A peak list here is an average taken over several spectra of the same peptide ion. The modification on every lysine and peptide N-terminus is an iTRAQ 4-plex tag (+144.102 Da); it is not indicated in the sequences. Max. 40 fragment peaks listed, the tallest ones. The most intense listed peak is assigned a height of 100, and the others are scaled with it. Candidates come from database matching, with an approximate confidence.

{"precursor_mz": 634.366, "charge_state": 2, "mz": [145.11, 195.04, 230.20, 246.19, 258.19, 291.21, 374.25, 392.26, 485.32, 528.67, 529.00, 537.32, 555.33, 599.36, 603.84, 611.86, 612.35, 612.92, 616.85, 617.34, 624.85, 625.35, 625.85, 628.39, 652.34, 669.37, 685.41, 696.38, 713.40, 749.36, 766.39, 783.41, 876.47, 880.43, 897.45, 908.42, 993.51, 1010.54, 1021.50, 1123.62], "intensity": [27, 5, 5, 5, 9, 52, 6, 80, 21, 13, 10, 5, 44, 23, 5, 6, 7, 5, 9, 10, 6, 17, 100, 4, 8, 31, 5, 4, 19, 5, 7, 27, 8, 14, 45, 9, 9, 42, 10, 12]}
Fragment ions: 291.21: y1 +K | 392.26: y2 +T | 555.33: y3 +Y | 669.37: y4 +N | 783.41: y5 +N | 897.45: y6 +N | 1010.54: y7 +I | 258.19: b1 +I | 485.32: b3 +IN | 599.36: b4 +N | 713.40: b5 +N | 876.47: b6 +Y | 374.25: y2-H2O | 537.32: y3-H2O | 652.34: y4-NH3 | 766.39: y5-NH3 | 880.43: y6-NH3 | 993.51: y7-NH3 | 696.38: b5-NH3 | 230.20: a1 | 685.41: a5 | 625.85: prec-NH3++ | 145.11: intact tag
Best hit: IINNNYTK
Confidence in the match: 0.99
Not ruled out: -
Modifications: only the fixed ones
Molecular formula: C51[13C]6H94N14[15N]2O16
Monoisotopic mass: 1266.7176 Da
Stretches of unproven order: none

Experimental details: Sample species: Plasmodium falciparum. Dissociation method: HCD.